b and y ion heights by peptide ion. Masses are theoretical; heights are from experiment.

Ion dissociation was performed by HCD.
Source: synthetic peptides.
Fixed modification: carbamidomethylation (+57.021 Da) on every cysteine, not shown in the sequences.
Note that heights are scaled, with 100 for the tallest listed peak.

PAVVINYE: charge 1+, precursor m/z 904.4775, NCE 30
169.097 38 b2
268.166 100 b3
311.124 12 y2
367.234 95 b4
425.167 4 y3
480.318 22 b5
538.251 4 y4
594.361 13 b6
757.424 6 b7

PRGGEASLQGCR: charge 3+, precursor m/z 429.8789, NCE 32
168.078 1 y2^2+
175.119 21 y1
196.589 1 y3^2+
249.127 6 b5^2+
254.161 4 b2
260.618 2 y4^2+
284.646 7 b6^2+
317.160 2 y5^2+
328.162 6 b7^2+
335.150 6 y2
368.204 4 b4
384.704 1 b8^2+
392.171 83 y3
497.247 31 b5
520.230 100 y4
568.284 32 b6
595.788 6 y11^2+
633.314 20 y5
655.316 54 b7
720.346 6 y6
768.400 12 b8

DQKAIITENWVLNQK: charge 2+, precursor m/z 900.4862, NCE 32
147.113 8 y1
244.093 40 b2
275.171 11 y2
372.188 34 b3
389.214 52 y3
443.225 100 b4
502.298 61 y4
556.309 57 b5
601.367 25 y5
669.393 20 b6
770.441 10 b7
778.943 23 y13^2+
787.446 13 y6
842.973 4 y14^2+
899.483 4 b8
901.489 27 y7
1013.526 8 b9
1030.532 16 y8
1131.579 69 y9
1244.663 75 y10
1298.674 4 b11
1357.747 35 y11
1411.758 4 b12
1428.785 32 y12

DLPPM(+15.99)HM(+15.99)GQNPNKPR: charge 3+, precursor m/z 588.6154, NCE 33
175.119 9 y1
229.118 47 b2
272.172 19 y2
306.185 32 y5^2+
326.171 9 b3
363.206 6 y6^2+
400.267 15 y3
514.310 6 y4
529.264 6 y9^2+
570.259 4 b5
577.242 4 b10^2+
597.793 13 y10^2+
611.362 64 y5
671.311 11 y11^2+
719.838 70 y12^2+
725.405 19 y6
768.364 100 y13^2+
853.464 4 y7
910.485 9 y8
1057.521 28 y9

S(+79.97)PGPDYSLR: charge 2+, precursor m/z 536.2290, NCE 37
175.119 19 y1
265.058 8 b2
288.203 3 y2
322.080 3 b3
375.235 10 y3
375.693 26 y6^2+
404.203 1 y7^2+
452.730 5 y8^2+
538.298 58 y4
653.325 33 y5
750.378 100 y6
807.400 31 y7
904.452 3 y8

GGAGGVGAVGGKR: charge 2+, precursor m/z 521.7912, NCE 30
115.050 2 b2
175.119 10 y1
186.087 7 b3
243.109 5 b4
300.130 16 b5
322.696 5 y7^2+
360.235 3 y3
372.230 5 y8^2+
399.199 15 b6
400.741 10 y9^2+
417.257 21 y4
429.251 30 y10^2+
456.220 2 b7
464.770 21 y11^2+
493.281 7 y12^2+
516.325 16 y5
527.257 3 b8
587.362 12 y6
626.326 3 b9
644.384 100 y7
743.452 14 y8
800.474 13 y9
857.495 14 y10
928.532 1 y11